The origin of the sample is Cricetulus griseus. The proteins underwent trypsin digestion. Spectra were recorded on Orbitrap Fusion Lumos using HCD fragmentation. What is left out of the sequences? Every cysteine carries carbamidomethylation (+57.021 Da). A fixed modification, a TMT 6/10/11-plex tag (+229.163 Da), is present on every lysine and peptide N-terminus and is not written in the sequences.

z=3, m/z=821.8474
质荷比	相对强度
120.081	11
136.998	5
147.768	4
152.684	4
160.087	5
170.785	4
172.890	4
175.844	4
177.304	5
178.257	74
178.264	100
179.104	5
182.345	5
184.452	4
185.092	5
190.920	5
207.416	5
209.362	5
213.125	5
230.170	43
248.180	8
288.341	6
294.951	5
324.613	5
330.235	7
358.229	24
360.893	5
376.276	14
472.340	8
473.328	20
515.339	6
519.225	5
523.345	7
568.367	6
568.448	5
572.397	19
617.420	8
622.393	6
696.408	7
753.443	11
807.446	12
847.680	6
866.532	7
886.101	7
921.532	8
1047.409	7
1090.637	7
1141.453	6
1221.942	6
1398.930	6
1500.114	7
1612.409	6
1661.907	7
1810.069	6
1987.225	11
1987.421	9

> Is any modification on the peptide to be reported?
No, nothing to report.

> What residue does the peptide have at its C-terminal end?
Lysine [K].

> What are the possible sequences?
- QPLQGILQLGQDLKPK	very strong

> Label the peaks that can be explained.
| m/z | ion |
|---|---|
| 230.170 | cleaved tag |
| 358.229 | b1+ |
| 473.328 | y2+ |
| 376.276 | y1+ |
| 753.443 | b5+ |
| 472.340 | y4++ |
| 330.235 | a1+ |
| 1090.637 | b8-NH3+ |
| 866.532 | b6+ |
| 622.393 | y7++ |
| 568.367 | b3+ |

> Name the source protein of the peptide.
Huntingtin-interacting protein 1-related protein (H671_4g11590, A0A061I4Z0), residues 1365 to 1380 (other genes whose proteins hold it: 2).

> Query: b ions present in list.
b1, b3, b5 and b6.